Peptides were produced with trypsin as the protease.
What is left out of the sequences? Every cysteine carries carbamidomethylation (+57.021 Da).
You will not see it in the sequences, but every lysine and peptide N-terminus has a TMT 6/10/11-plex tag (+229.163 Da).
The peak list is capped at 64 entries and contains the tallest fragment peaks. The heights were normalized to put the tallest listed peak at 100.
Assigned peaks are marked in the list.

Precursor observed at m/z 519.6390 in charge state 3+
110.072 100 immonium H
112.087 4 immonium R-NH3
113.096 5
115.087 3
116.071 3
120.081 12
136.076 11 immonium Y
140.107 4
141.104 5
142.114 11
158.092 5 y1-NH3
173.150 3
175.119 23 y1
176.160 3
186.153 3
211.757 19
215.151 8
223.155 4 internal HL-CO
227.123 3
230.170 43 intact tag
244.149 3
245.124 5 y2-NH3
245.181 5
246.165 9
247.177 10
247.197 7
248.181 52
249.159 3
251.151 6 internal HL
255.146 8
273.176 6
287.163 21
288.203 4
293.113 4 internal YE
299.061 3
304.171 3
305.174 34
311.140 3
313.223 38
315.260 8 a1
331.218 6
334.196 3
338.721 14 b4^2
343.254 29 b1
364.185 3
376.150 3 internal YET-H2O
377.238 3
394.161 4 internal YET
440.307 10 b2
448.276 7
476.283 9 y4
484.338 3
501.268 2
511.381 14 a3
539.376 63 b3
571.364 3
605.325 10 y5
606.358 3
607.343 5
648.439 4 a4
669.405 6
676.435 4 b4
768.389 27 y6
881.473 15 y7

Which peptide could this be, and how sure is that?
LPVHLYETISR (almost certain)

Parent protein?
RNA polymerase sigma factor SigA1 (sigA1, P38023), residues 240 to 250 (other genes whose proteins hold it: 1).

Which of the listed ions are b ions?
b1, b2, b3 and b4.

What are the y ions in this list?
y1, y4, y5, y6 and y7.

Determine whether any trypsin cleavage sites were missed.
None were missed.